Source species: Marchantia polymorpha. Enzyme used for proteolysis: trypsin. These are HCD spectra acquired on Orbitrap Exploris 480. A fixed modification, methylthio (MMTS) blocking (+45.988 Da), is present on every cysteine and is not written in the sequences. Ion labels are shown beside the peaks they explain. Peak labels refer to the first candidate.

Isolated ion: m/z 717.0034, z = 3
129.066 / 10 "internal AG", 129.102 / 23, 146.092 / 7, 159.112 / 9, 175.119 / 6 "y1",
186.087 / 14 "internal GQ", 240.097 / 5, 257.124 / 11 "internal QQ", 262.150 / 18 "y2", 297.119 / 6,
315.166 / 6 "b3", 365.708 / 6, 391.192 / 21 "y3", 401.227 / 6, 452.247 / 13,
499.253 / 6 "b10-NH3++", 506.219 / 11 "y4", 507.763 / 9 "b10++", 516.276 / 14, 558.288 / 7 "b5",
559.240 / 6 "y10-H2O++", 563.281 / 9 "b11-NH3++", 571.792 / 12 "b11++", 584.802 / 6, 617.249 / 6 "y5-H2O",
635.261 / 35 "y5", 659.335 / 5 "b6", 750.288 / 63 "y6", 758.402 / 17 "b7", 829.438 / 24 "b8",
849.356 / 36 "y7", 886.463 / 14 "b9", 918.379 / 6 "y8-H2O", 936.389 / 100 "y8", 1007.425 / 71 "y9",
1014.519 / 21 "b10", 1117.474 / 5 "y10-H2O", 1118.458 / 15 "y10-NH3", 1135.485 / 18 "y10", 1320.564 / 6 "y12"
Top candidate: KADKDTVAGQQASVDEDESR [confident, 99%]
Calculated mass: 2147.9931 Da; Error: -2.2 ppm; Order not shown by the fragments: K1-D3, K4-D5